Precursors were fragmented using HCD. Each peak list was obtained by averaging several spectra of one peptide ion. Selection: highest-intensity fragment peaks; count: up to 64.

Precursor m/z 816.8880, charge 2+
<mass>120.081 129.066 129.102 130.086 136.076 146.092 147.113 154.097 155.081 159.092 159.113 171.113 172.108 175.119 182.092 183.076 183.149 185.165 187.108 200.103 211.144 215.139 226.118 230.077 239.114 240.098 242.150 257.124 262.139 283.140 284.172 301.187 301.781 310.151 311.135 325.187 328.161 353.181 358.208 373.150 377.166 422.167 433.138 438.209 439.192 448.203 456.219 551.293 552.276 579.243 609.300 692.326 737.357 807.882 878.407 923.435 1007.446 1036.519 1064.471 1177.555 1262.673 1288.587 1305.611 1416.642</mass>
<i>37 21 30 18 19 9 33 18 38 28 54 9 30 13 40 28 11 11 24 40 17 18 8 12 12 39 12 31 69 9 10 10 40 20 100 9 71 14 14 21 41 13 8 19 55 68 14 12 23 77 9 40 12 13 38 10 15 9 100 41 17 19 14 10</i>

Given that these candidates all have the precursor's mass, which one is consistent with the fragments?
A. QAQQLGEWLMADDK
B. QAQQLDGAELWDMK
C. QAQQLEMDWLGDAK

A, QAQQLGEWLMADDK.

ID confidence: 0.99
Fragment annotation: 129.102 [y1-H2O], 130.086 [y1-NH3], 147.113 [y1], 159.092 [W immonium], 171.113 [internal-LG], 172.108 [a2], 182.092 [b2-H2O], 183.076 [b2-NH3], 200.103 [b2], 242.150 [internal-QL], 257.124 [internal-QQ], 262.139 [y2], 310.151 [b3-H2O], 311.135 [b3-NH3], 328.161 [b3], 373.150 [internal-GEW], 377.166 [y3], 433.138 [internal-MADD], 438.209 [b4-H2O], 439.192 [b4-NH3], 448.203 [y4], 456.219 [b4], 551.293 [b5-H2O], 552.276 [b5-NH3], 579.243 [y5], 609.300 [b6-NH3], 692.326 [y6], 737.357 [b7-H2O], 807.882 [prec-H2O²⁺], 878.407 [y7], 923.435 [b8-H2O], 1007.446 [y8], 1036.519 [b9-H2O], 1064.471 [y9], 1177.555 [y10], 1288.587 [y11-NH3], 1305.611 [y11], 1416.642 [y12-NH3]